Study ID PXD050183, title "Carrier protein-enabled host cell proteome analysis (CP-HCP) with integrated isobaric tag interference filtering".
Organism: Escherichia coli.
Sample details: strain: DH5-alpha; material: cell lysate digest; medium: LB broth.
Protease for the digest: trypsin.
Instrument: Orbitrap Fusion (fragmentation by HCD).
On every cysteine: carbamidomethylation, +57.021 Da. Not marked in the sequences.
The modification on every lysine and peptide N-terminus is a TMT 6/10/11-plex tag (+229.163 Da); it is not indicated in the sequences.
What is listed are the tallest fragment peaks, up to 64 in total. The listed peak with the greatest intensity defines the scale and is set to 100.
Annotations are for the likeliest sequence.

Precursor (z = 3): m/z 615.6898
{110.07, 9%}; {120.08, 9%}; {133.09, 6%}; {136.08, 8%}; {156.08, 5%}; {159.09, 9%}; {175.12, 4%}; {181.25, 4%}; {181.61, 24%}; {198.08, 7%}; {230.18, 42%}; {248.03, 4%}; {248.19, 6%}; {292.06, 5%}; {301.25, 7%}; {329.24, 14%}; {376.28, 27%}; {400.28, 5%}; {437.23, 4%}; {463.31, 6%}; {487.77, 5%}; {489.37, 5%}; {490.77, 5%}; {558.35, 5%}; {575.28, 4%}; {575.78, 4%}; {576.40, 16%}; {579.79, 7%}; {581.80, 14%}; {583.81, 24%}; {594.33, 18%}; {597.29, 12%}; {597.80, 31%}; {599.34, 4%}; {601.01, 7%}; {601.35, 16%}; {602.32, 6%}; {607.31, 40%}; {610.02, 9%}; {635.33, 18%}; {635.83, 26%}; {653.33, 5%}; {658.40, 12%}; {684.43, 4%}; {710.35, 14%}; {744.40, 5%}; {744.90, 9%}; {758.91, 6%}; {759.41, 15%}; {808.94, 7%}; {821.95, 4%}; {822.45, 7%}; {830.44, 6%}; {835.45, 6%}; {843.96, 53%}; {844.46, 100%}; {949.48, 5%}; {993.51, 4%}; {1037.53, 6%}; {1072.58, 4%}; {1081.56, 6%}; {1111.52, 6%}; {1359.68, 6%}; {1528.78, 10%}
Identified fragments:
376.28 y1+ +K
463.31 y2+ +S
576.40 y3+ +L
594.33 y8++
758.91 y11++ +TVE
329.24 b1+ +V
658.40 b4+ +TVE
301.25 a1+
610.02 precursor-NH3+++
136.08 Imm-Y
Putative peptide: VTVELTPYDLSK + a sodium ion in place of a proton (+21.982 Da) (site open), probability 0.40
Measured neutral mass: 1844.048 Da